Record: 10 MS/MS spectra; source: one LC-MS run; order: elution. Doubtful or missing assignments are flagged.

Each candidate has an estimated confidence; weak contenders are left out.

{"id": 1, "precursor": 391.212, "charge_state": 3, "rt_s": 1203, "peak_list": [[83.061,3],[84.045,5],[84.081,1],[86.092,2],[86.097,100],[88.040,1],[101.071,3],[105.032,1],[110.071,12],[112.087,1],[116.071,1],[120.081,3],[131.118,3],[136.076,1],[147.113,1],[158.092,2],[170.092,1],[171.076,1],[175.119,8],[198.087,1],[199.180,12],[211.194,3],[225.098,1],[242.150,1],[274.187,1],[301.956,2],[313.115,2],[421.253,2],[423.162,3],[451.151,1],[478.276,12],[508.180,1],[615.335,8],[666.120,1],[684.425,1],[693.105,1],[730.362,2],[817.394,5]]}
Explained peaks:
y1 +R: 175.119
y2 +V: 274.187
y3 +F: 421.253
y4 +G: 478.276
y5 +H: 615.335
y6 +D: 730.362
y7 +S: 817.394
y1-NH3: 158.092
a2: 199.180
IQ internal: 242.150
immonium Q-NH3: 84.045
immonium L/I: 86.097
immonium D: 88.040
immonium Q: 101.071
immonium H: 110.071
immonium R-NH3: 112.087
immonium F: 120.081
Candidates, best first:
- IIQSDHGFVR (0.99)
Formula: C52H82N16O15; Calculated mass: 1170.6146 Da; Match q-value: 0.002; Taxon: Hordeum vulgare

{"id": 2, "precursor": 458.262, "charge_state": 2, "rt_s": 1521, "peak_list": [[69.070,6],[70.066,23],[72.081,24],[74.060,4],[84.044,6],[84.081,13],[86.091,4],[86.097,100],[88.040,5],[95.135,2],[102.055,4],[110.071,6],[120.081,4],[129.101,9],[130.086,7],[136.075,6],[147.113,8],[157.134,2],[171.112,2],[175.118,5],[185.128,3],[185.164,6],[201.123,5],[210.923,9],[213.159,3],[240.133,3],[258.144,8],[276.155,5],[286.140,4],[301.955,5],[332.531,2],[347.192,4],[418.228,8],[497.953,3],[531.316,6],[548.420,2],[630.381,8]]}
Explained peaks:
y1 +K: 147.113
y2 +E: 276.155
y3 +A: 347.192
y4 +A: 418.228
y5 +I: 531.316
y6 +V: 630.381
b3 +DGI: 286.140
y1-H2O: 129.101
y1-NH3: 130.086
a1: 88.040
a3: 258.144
IA-CO internal: 157.134
GI internal: 171.112
IA internal: 185.128
IV-CO internal: 185.164
IV internal: 213.159
immonium V: 72.081
immonium E-H2O: 84.044
immonium K-NH3: 84.081
immonium L/I: 86.097
immonium E: 102.055
Candidates, best first:
- DGIVIAAEK (0.99)
Formula: C40H70N10O14; Calculated mass: 914.5073 Da; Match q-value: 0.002

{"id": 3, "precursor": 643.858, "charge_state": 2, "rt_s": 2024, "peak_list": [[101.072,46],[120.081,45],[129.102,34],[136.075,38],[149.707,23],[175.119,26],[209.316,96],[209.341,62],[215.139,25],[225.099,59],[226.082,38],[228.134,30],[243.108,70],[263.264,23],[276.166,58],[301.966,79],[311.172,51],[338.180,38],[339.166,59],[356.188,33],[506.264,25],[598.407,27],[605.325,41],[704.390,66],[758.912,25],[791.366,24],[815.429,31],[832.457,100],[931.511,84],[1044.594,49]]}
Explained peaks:
y1 +R: 175.119
y2 +T: 276.166
y4 +TE: 506.264
y5 +V: 605.325
y6 +V: 704.390
y7 +Q: 832.457
y8 +V: 931.511
y9 +I: 1044.594
b2 +QN: 243.108
b3 +I: 356.188
y7-NH3: 815.429
b2-H2O: 225.099
b2-NH3: 226.082
b3-H2O: 338.180
b3-NH3: 339.166
a1: 101.072
NI internal: 228.134
Candidates, best first:
- QNIVQVVTETR (0.99)
Formula: C54H95N17O19; Calculated mass: 1285.6990 Da; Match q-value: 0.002

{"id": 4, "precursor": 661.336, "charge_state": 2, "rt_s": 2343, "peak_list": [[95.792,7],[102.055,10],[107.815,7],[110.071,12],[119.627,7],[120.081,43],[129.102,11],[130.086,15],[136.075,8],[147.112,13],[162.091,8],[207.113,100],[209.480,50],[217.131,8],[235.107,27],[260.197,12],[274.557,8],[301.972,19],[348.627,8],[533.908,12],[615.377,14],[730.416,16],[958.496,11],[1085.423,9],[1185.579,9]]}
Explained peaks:
y1 +K: 147.112
y2 +L: 260.197
y6: 615.377
y7 +D: 730.416
b2 +SF: 235.107
y1-H2O: 129.102
y1-NH3: 130.086
a2: 207.113
immonium E: 102.055
immonium F: 120.081
Candidates, best first:
- SFEDLDGQGILK (0.90)
Formula: C58H92N14O21; Calculated mass: 1320.6561 Da; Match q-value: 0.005

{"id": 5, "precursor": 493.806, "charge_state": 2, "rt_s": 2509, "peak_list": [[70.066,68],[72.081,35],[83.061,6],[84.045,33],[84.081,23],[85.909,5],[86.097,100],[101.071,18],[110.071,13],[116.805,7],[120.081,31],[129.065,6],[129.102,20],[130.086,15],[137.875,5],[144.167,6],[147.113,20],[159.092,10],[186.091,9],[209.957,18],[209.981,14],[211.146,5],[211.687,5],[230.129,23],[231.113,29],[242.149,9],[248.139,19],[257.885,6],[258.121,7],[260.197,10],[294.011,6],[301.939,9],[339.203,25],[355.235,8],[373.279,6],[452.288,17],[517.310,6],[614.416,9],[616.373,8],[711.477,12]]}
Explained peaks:
y1 +K: 147.113
y2 +I: 260.197
y3 +L: 373.279
y5 +LQ: 614.416
y6 +P: 711.477
y1-H2O: 129.102
y1-NH3: 130.086
b2-H2O: 258.121
a1: 101.071
a2: 248.139
PL internal: 211.146
LQ internal: 242.149
PLQ internal: 339.203
LQL internal: 355.235
PLQL internal: 452.288
immonium P: 70.066
immonium Q-NH3: 84.045
immonium K-NH3: 84.081
immonium L/I: 86.097
immonium F: 120.081
Candidates, best first:
- QFPLQLIK (0.98)
Formula: C48H79N11O11; Calculated mass: 985.5961 Da; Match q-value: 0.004; Taxon: Hordeum vulgare

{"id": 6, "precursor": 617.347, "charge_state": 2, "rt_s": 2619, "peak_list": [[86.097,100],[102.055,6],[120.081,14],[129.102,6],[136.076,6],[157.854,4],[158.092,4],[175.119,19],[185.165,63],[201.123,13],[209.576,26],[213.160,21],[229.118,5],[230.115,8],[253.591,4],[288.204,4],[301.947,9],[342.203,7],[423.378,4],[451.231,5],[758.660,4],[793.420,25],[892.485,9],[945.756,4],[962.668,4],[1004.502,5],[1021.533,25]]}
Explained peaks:
y1 +R: 175.119
y3 +FE: 451.231
y6 +TQL: 793.420
y7 +V: 892.485
y8 +E: 1021.533
b2 +LV: 213.160
b3 +E: 342.203
y1-NH3: 158.092
y8-NH3: 1004.502
a2: 185.165
VT internal: 201.123
VE internal: 229.118
TQ internal: 230.115
immonium L/I: 86.097
immonium E: 102.055
immonium F: 120.081
Candidates, best first:
- LVEVTQLFER (0.99)
Formula: C56H92N14O17; Calculated mass: 1232.6765 Da; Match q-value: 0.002; Taxon: Hordeum vulgare

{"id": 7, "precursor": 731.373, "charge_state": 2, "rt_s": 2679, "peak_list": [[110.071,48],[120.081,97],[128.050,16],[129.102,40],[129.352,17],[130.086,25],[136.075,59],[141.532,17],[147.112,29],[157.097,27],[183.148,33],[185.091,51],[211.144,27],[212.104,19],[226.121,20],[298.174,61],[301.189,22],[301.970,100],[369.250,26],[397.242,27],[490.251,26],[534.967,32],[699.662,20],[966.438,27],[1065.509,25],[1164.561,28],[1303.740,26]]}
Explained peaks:
y1 +K: 147.112
y4 +DID: 490.251
y8: 966.438
y9 +V: 1065.509
y10 +V: 1164.561
b2 +SP: 185.091
b3 +I: 298.174
b4 +V: 397.242
y1-H2O: 129.102
y1-NH3: 130.086
a2: 157.097
a4: 369.250
PI-CO internal: 183.148
PI internal: 211.144
immonium F: 120.081
Candidates, best first:
- SPIVVFDDVDIDK (0.90)
Formula: C66H104N14O23; Calculated mass: 1460.7399 Da; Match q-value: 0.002

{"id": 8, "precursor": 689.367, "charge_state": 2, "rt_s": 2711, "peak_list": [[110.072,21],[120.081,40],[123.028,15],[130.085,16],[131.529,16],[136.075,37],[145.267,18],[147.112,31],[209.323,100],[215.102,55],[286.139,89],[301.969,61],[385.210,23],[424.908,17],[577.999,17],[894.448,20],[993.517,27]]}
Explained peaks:
y1 +K: 147.112
y8: 894.448
y9 +V: 993.517
b2 +VD: 215.102
b3 +A: 286.139
b4 +V: 385.210
y1-NH3: 130.085
immonium Y: 136.075
Candidates, best first:
- VDAVVYLVDAADK (0.90)
Formula: C62H100N14O21; Calculated mass: 1376.7187 Da; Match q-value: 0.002

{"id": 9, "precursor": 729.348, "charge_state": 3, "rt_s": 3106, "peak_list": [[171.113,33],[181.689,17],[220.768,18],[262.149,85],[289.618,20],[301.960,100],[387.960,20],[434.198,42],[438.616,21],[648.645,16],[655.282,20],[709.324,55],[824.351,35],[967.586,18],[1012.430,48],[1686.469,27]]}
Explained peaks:
y2 +SR: 262.149
y4 +GD: 434.198
y6 +FQ: 709.324
y7 +D: 824.351
y9 +ST: 1012.430
b2 +GI: 171.113
Candidates, best first:
- GILGYVDEDLVSTDFQGDSR (0.90)
Formula: C94H144N24O36; Calculated mass: 2185.0175 Da; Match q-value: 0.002; Taxon: Hordeum vulgare

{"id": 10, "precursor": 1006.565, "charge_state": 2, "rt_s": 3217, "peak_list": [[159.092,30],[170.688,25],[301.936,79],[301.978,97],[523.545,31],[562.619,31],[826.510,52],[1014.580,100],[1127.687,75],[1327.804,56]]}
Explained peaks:
y8: 826.510
y10 +ST: 1014.580
y11 +L: 1127.687
y13 +SL: 1327.804
immonium W: 159.092
Candidates, best first:
- VWVGQDSLLSTPAVSAIIR (0.60)
- something else (0.40)

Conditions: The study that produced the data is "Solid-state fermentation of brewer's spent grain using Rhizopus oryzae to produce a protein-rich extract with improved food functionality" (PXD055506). Species in the dataset: Hordeum vulgare and Rhizopus arrhizus. Proteins extracted in iST PreOmics Lyse buffer with focused ultrasonication, digested with the iST PreOmics kit; LC-MS/MS on a Q Exactive HF. Sample conditions: treatment: solid-state fermentation with Rhizopus oryzae. Protease used: trypsin. The spectra come from Q Exactive HF, and fragmentation was by HCD.